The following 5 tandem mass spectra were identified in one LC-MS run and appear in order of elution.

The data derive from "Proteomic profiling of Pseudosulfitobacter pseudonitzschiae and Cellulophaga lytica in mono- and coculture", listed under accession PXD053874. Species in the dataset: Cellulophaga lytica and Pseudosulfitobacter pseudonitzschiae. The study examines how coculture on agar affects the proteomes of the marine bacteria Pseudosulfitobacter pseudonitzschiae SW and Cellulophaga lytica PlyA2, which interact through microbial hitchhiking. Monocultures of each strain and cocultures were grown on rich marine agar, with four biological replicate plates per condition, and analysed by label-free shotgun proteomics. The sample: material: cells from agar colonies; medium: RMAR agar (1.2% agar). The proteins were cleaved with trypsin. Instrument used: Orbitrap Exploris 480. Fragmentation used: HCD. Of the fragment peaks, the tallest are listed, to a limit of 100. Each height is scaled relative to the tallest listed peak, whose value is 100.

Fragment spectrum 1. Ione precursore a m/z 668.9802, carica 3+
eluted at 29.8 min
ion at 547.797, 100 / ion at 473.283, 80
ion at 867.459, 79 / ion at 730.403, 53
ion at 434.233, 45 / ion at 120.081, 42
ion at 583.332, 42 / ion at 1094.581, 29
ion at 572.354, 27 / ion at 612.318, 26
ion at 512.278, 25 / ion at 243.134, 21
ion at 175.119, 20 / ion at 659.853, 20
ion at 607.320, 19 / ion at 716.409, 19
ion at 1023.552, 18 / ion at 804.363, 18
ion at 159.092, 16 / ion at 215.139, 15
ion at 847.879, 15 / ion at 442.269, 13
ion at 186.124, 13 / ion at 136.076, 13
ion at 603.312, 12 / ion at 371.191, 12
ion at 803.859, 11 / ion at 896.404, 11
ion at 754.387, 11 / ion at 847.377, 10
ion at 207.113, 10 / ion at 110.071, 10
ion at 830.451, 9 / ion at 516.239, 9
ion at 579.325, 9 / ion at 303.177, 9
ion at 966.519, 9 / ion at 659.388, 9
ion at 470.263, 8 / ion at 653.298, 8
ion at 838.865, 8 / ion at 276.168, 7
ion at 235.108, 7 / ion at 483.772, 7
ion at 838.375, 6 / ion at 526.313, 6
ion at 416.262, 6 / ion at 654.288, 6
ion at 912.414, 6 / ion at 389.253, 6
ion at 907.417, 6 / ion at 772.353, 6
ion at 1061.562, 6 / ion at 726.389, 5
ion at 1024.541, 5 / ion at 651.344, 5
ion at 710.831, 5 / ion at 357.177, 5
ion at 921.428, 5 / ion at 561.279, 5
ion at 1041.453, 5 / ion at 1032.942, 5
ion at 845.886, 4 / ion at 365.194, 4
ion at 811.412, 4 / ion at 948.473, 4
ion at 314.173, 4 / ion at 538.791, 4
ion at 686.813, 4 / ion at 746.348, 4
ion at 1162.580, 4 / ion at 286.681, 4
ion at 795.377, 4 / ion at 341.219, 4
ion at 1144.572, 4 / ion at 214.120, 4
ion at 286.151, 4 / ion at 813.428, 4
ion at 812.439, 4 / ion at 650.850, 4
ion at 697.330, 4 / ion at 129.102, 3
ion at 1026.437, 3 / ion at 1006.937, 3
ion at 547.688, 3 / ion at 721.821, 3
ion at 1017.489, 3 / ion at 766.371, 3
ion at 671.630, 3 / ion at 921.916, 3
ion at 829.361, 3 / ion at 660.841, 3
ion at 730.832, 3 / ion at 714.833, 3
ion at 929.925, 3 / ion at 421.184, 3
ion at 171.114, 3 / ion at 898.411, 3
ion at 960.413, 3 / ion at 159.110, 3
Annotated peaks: y1 +R = 175.119, y4 +PED = 516.239, y5 +H = 653.298, y6 +I = 766.371, y8 +NH = 1017.489, y11^2 +TYF = 714.833, y12^2 +D = 772.353, y13^2 +F = 845.886, y14^2 +T = 896.404, b2 +NV = 214.120, a2 = 186.124, immonium H = 110.071, immonium F = 120.081, immonium Y = 136.076
Peptide: NVTFDTYFNHIHPEDR, probability 0.90
Calculated mass: 2003.9126 Da
Precursor error: +3.1 ppm
Residues the ladder does not order: N1-V2, T6-F8, N9-H10, P13-D15
Probable second peptide in the scan: YAWNDKERDEIADSFNGSVGIQR, 4+, precursor 668.32. Ions: b2 = 235.108, y2 = 303.177, y3 = 416.262, b3 = 421.184, y4 = 473.283, y5 = 572.354, y7 = 716.409, y8 = 830.451

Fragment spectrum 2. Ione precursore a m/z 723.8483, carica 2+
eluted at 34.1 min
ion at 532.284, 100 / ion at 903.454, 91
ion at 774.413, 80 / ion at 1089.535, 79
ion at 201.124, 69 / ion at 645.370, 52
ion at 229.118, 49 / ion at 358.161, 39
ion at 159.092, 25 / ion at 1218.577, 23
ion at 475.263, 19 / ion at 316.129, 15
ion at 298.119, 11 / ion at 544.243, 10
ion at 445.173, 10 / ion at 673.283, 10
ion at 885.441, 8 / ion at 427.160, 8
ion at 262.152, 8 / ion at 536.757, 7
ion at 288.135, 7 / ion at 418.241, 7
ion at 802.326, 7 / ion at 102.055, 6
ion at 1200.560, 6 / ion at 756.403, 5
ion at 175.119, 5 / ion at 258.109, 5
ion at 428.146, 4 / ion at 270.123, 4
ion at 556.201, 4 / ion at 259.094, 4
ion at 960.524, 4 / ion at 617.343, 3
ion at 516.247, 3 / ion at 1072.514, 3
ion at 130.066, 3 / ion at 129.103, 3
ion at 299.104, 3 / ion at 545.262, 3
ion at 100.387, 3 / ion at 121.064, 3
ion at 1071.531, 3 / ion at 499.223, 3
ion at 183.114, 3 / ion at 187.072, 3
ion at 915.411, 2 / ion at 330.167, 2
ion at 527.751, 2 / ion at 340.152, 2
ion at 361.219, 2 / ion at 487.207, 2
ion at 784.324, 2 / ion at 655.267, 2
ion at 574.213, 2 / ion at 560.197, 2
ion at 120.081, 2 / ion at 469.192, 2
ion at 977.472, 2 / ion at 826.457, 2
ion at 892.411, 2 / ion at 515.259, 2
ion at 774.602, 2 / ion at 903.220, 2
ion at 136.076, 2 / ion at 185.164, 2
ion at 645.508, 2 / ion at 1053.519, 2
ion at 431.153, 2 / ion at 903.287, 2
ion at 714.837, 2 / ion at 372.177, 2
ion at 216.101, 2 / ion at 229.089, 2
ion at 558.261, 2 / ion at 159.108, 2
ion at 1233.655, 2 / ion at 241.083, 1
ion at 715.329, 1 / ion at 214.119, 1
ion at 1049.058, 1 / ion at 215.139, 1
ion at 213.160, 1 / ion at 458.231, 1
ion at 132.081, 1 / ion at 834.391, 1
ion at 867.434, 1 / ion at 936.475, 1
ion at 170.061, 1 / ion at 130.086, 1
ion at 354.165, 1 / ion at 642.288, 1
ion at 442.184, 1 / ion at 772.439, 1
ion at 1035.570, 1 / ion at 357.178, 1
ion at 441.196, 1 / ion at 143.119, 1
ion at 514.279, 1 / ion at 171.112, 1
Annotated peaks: y1 +R = 175.119, y2 +S = 262.152, y3 +V = 361.219, y4 +G = 418.241, y5 +G = 475.263, y6 +G = 532.284, y7 +L = 645.370, y8 +E = 774.413, y9 +E = 903.454, y10 +W = 1089.535, y11 +E = 1218.577, b2 +DL = 229.118, b3 +E = 358.161, b4 +W = 544.243, b5 +E = 673.283, b6 +E = 802.326, b7 +L = 915.411, y5-NH3 = 458.231, y6-NH3 = 515.259, y8-H2O = 756.403, y9-H2O = 885.441, y10-H2O = 1071.531, y10-NH3 = 1072.514, y10-NH3^2 = 536.757, y11-H2O = 1200.560, b3-H2O = 340.152, b5-H2O = 655.267, a2 = 201.124, a3 = 330.167, a4 = 516.247, precursor-H2O^2 = 714.837, precursor-NH3^2 = 715.329, internal LG-CO = 143.119, internal LG = 171.112, internal GGV = 214.119, internal EE-H2O = 241.083, internal EE = 259.094, internal EW-CO = 288.135, internal EW-H2O = 298.119, internal EW = 316.129, internal EEL-H2O = 354.165, internal ELGG = 357.178, internal EEL = 372.177, internal EWE-H2O = 427.160, internal EWE = 445.173, internal LEWE = 558.261, internal EWEE = 574.213, immonium E = 102.055, immonium W = 159.092
Peptide: DLEWEELGGGVSR, probability 0.99
Calculated mass: 1445.6787 Da
Precursor error: +2.3 ppm
Residues the ladder does not order: D1-L2

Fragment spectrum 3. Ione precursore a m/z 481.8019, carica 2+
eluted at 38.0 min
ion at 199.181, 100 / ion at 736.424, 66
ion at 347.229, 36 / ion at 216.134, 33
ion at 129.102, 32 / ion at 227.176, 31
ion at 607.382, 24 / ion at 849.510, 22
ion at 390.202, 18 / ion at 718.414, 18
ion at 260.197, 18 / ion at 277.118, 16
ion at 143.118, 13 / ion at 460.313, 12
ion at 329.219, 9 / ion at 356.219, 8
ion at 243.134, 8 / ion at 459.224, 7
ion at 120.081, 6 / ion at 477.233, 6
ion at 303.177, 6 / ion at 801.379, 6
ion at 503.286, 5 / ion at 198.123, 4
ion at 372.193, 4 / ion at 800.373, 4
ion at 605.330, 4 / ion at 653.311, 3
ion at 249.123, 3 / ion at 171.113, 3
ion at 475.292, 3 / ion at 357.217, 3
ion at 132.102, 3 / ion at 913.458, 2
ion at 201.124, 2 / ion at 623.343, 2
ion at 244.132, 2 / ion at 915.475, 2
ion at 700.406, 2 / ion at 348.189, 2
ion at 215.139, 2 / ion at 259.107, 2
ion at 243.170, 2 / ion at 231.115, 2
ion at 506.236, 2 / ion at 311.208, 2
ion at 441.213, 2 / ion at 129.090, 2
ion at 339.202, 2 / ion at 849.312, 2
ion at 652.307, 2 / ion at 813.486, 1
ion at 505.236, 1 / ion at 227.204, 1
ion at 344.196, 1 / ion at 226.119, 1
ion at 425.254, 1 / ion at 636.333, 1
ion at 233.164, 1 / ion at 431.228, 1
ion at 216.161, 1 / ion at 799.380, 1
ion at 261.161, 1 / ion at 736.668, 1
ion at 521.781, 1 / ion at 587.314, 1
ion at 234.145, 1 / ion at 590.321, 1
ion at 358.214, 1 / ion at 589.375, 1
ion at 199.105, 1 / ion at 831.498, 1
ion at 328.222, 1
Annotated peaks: y1 +L = 132.102, y2 +K = 260.197, y3 +S = 347.229, y4 +I = 460.313, y5 +F = 607.382, y6 +E = 736.424, y7 +I = 849.510, y7^2 = 425.254, b2 +II = 227.176, b3 +E = 356.219, b4 +F = 503.286, b7 +ISK = 831.498, y2-NH3 = 243.170, y3-H2O = 329.219, y5-H2O = 589.375, y6-H2O = 718.414, b7-H2O = 813.486, a2 = 199.181, a3 = 328.222, a4 = 475.292, internal SK-H2O = 198.123, internal IS = 201.124, internal IE-CO = 215.139, internal SK = 216.134, internal FI-CO = 233.164, internal IE = 243.134, internal EF-CO = 249.123, internal EF-H2O = 259.107, internal FI = 261.161, internal EF = 277.118, internal FIS = 348.189, internal IEF-H2O = 372.193, internal IEF = 390.202, internal EFIS = 477.233, immonium F = 120.081
Peptide: IIEFISKL, probability 0.99
Calculated mass: 961.5848 Da
Precursor error: +4.6 ppm
Residues the ladder does not order: none

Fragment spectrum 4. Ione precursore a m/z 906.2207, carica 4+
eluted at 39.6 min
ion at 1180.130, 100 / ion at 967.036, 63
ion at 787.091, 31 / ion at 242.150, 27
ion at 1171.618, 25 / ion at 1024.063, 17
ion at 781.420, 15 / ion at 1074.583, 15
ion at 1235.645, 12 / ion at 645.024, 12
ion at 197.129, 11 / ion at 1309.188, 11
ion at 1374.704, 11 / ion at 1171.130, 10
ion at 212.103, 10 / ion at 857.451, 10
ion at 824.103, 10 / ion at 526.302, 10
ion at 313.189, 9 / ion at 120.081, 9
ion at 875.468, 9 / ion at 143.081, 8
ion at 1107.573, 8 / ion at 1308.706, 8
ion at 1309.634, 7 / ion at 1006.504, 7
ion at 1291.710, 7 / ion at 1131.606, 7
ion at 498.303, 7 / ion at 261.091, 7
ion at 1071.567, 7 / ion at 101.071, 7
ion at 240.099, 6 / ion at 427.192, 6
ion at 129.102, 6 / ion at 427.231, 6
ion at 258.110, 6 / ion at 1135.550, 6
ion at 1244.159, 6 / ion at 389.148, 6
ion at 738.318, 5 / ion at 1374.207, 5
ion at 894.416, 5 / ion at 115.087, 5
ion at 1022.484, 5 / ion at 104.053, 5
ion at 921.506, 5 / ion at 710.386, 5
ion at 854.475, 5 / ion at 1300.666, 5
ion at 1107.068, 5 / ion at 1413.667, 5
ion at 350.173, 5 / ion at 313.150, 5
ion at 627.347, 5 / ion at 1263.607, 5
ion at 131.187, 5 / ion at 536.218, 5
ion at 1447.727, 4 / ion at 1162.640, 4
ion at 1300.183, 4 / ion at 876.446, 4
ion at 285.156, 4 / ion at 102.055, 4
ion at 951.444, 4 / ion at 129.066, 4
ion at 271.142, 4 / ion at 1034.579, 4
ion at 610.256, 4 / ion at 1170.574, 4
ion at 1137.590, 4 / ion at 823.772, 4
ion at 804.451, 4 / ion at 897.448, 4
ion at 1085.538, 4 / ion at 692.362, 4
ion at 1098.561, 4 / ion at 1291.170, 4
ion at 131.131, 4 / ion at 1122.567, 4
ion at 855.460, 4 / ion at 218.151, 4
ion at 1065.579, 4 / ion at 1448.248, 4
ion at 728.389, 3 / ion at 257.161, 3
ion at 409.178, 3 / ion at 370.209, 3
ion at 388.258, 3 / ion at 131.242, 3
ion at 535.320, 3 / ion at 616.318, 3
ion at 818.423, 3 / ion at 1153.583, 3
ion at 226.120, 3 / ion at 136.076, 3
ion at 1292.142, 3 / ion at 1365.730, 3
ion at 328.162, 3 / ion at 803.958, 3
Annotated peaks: y2 +AK = 218.151, y4 +AV = 388.258, y5 +F = 535.320, y8 +EEK = 921.506, y9 +L = 1034.579, y14^2 = 803.958, y15^2 +T = 854.475, y17^2 +PQ = 967.036, y17^3 = 645.024, y18^2 +N = 1024.063, y19^2 +T = 1074.583, y20^2 +N = 1131.606, y21^2 +P = 1180.130, y21^3 = 787.091, y22^2 +Q = 1244.159, y24^2 +ME = 1374.207, y25^2 +F = 1447.727, b2 +AA = 143.081, b3 +V = 242.150, b4 +A = 313.189, b5 +G = 370.209, b6 +G = 427.231, b7 +V = 526.302, b8 +T = 627.347, b9 +T = 728.389, b10 +F = 875.468, b11 +M = 1006.504, b12 +E = 1135.550, b13 +Q = 1263.607, y1-H2O = 129.102, y19-H2O^2 = 1065.579, y21-H2O^2 = 1171.130, y21-NH3^2 = 1171.618, y22-NH3^2 = 1235.645, y23-NH3^2 = 1300.183, b9-H2O = 710.386, b10-H2O = 857.451, a2 = 115.087, a7 = 498.303, internal AG = 129.066, internal PN = 212.103, internal QP = 226.120, internal EQ-H2O = 240.099, internal EQ = 258.110, internal ME = 261.091, internal VAGG = 285.156, internal PNT = 313.150, internal TTF = 350.173, internal MEQ = 389.148, internal PNTN = 427.192, internal FMEQ = 536.218, immonium Q = 101.071, immonium E = 102.055, immonium M = 104.053, immonium F = 120.081, y24^2 13C = 1374.704
Peptide: AAVAGGVTTFMEQPNTNPQTTTIEKLEEKFAVAK, probability 0.99
Calculated mass: 3620.8396 Da
Precursor error: +3.9 ppm
Residues the ladder does not order: P18-Q19, T21-K25, E27-K29, A31-V32, A33-K34

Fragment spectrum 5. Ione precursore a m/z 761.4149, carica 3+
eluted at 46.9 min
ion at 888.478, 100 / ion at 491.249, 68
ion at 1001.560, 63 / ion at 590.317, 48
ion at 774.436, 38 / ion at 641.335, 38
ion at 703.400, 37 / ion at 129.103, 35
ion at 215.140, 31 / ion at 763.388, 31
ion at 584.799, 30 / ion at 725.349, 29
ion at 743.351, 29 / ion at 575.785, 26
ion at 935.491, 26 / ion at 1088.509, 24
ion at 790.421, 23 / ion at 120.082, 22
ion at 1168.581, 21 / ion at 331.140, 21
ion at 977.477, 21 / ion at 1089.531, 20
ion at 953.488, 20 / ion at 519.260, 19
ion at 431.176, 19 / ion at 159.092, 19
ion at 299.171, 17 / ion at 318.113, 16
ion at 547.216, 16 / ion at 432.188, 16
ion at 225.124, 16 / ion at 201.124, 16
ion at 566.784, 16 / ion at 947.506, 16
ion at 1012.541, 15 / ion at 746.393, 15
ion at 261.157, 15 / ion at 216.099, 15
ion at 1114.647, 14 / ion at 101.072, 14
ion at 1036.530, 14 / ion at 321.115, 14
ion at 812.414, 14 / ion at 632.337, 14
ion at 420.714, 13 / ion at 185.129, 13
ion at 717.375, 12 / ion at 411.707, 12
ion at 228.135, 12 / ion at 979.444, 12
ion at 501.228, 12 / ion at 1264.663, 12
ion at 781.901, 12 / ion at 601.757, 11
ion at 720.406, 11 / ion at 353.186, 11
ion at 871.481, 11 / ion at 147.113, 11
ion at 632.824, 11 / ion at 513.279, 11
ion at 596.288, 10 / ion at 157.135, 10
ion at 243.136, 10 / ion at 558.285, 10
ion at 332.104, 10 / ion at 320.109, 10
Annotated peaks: y1 +K = 147.113, y2 +N = 261.157, y4 +TE = 491.249, y5 +V = 590.317, y6 +L = 703.400, y7 +A = 774.436, y8 +N = 888.478, y9 +L = 1001.560, y10 +L = 1114.647, b2 +EL = 243.136, b6 = 743.351, b7^2 +P = 420.714, b8 +L = 953.488, b10 +TN = 1168.581, b10^2 = 584.799, b11^2 +L = 641.335, b14^2 +LNA = 790.421, y1-H2O = 129.103, y17-H2O^2 = 947.506, b2-H2O = 225.124, b3-H2O = 353.186, b6-H2O = 725.349, b7-H2O^2 = 411.707, b8-H2O = 935.491, b9-H2O = 1036.530, b9-NH3^2 = 519.260, b10-H2O^2 = 575.785, b11-NH3 = 1264.663, b11-H2O^2 = 632.337, b11-NH3^2 = 632.824, b13-NH3^2 = 746.393, b14-NH3^2 = 781.901, a2 = 215.140, internal AL-CO = 157.135, internal AL = 185.129, internal VT = 201.124, internal TN = 216.099, internal NL = 228.135, internal LNA = 299.171, internal QDKE = 501.228, immonium Q = 101.072
Peptide: ELQDKEPLTNLLNALVTENK, probability 0.99
Calculated mass: 2281.2165 Da
Precursor error: +2.8 ppm
Residues the ladder does not order: E1-L2, Q3-E6, T9-N10, T17-E18